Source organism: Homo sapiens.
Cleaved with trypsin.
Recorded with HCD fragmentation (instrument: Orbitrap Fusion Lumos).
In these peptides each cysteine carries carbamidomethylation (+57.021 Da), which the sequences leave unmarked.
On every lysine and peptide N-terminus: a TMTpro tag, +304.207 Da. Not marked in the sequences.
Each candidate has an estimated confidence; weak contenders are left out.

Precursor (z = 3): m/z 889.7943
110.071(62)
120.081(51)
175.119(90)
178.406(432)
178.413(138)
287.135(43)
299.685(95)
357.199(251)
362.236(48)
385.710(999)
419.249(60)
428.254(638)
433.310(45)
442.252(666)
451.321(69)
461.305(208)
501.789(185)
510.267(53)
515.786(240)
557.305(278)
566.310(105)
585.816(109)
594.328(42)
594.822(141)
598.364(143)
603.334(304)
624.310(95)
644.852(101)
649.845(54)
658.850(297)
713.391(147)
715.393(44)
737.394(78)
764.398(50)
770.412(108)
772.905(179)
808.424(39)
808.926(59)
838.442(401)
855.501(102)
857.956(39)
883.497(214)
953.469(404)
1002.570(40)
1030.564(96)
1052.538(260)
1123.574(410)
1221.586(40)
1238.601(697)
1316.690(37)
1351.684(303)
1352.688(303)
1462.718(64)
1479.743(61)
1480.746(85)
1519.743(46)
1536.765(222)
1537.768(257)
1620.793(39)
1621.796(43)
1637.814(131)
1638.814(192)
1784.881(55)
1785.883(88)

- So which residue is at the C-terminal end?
  Arginine, symbol R.

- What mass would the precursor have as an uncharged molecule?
  Subtract 1.00728 from the m/z and multiply the result by 3: 2666.361 Da.

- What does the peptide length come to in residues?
  It contains 22 residues.

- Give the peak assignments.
  - 175.119: y1 +R
- 510.267: y4 +ATY
- 624.310: y5 +N
- 737.394: y6 +L
- 838.442: y7 +T
- 953.469: y8 +D
- 1052.538: y9 +V
- 1123.574: y10 +A
- 1238.601: y11 +D
- 1351.684: y12 +I
- 1479.743: y13 +Q
- 1536.765: y14 +G
- 1637.814: y15 +T
- 1784.881: y16 +F
- 362.236: b1 +G
- 461.305: b2 +V
- 598.364: b3 +H
- 299.685: b3^2
- 713.391: b4 +D
- 357.199: b4^2
- 770.412: b5 +G
- 385.710: b5^2
- 883.497: b6 +L
- 442.252: b6^2
- 1030.564: b7 +F
- 515.786: b7^2
- 566.310: b8^2 +T
- 594.822: b9^2 +G
- 1316.690: b10 +Q
- 658.850: b10^2
- 715.393: b11^2 +I
- 772.905: b12^2 +D
- 808.424: b13^2 +A
- 857.956: b14^2 +V
- 1462.718: y13-NH3
- 1519.743: y14-NH3
- 1620.793: y15-NH3
- 557.305: b8-H2O^2
- 585.816: b9-H2O^2
- 649.845: b10-H2O^2
- 764.398: b12-NH3^2
- 433.310: a2
- 855.501: a6
- 1002.570: a7
- 287.135: int TGQ
- 110.071: imm H
- 120.081: imm F
- 808.926: b13^2 13C
- 1352.688: y12 13C
- 1480.746: y13 13C
- 1537.768: y14 13C
- 1621.796: y15-NH3 13C
- 1638.814: y15 13C
- 1785.883: y16 13C

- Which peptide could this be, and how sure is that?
  GVHDGLFTGQIDAVDTLNATYR
Match confidence: 0.99

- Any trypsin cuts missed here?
  No site was missed.

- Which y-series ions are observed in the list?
  y1, y4, y5, y6, y7, y8, y9, y10, y11, y12, y13, y14, y15 and y16.

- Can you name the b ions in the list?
  b1, b2, b3, b4, b5, b6, b7, b8, b9, b10, b11, b12, b13 and b14.

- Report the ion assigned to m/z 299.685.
  At m/z 299.685: b3^2, corresponding to the first 3 residues (GVH), charge 2+.